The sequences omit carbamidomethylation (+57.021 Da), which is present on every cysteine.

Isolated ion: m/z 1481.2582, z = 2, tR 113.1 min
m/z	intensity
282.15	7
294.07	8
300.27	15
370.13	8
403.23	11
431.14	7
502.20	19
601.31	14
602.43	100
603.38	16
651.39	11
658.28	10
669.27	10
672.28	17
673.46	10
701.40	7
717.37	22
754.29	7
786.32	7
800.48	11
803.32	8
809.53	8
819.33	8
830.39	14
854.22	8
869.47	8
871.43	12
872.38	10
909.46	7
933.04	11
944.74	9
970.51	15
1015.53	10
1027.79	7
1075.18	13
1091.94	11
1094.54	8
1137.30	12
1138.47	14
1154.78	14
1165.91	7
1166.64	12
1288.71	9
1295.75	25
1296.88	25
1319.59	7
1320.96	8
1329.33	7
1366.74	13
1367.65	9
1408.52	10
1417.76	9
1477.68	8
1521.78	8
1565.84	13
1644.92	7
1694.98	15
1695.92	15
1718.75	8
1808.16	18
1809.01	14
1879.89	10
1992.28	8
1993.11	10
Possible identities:
#1 [Formyl]-DLLPSDMAVALLEAQAGTGHIIDPATSAR	0.80
Neutral mass: 2960.502 Da
Peak identities:
370.13 → b(3)
602.43 → y(6)
603.38 → y(6) isotope
651.39 → b(6)-H2O
669.27 → b(6)
717.37 → y(7)
800.48 → b(7)
830.39 → y(8)
871.43 → b(8)
970.51 → b(9)
1154.78 → b(11)
1295.75 → y(13)
1296.88 → y(26)(2+)
1366.74 → y(14)
1367.65 → y(14) isotope
1477.68 → y(15)-NH3
1565.84 → y(16)
1694.98 → y(17)
1695.92 → y(17) isotope
1808.16 → y(18)
1809.01 → y(18) isotope
1992.28 → y(20)
1993.11 → y(20) isotope

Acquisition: Sample from Homo sapiens. The sample: material: skeletal muscle biopsy; clinical group: healthy (no neuromuscular disorder); extract: whole tissue protein lysate, tryptic digest. The digest was prepared with trypsin. Which instrument and fragmentation? Orbitrap Fusion Lumos and HCD. Expect fragment mass errors of up to 0.5 m/z.